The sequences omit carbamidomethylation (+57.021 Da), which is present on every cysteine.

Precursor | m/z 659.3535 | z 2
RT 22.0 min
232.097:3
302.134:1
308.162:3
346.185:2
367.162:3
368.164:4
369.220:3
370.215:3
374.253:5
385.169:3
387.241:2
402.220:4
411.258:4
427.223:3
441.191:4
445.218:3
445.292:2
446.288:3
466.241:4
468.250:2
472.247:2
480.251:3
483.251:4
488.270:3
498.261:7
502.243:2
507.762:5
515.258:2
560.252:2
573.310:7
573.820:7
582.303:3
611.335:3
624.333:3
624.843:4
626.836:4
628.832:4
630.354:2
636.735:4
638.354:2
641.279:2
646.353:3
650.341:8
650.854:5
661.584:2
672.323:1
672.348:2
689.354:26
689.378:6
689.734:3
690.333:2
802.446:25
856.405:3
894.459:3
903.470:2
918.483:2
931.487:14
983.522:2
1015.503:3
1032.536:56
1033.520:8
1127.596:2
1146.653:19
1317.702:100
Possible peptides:
* ATITEIDEAKAR - 99%
Modified residues: none
Elemental formula: C55H96N16O21
Theoretical neutral mass: 1316.6936 Da
Error: -0.9 ppm
Matched intensity: 62%
Cleavages seen: 7 of 11
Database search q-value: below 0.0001
Protein: 3-hydroxybutyryl-CoA dehydratase (CCNA_00741, A0A0H3C6G7)
Location: 102-113
Taxon: Caulobacter vibrioides
Measured neutral mass: 1316.692 Da
Residues the ladder does not order: A1-T2, D7-E8, K10-R12
Assigned peaks: 369.22: b4-H2O, 374.25: y3, 445.29: y4, 466.24: y8^2, 498.26: b5-H2O, 507.76: y9-H2O^2, 573.31: y10^2, 611.34: b6-H2O, 650.34: prec-H2O^2, 672.32: y6-NH3, 689.35: y6, 802.45: y7, 931.49: y8, 1015.50: y9-NH3, 1032.54: y9, 1127.60: y10-H2O, 1317.70: prec

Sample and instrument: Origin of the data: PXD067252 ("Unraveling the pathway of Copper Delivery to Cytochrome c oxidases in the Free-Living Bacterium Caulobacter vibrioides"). The biological source of the sample is Caulobacter vibrioides NA1000. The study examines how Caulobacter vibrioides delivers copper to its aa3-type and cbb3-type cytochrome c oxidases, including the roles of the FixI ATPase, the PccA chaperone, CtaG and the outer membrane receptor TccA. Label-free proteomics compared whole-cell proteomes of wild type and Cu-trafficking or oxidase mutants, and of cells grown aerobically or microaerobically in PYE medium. Recorded for this sample: strain: NA1000; material: whole cells. enzyme=trypsin. What were the spectra measured on? timsTOF Pro.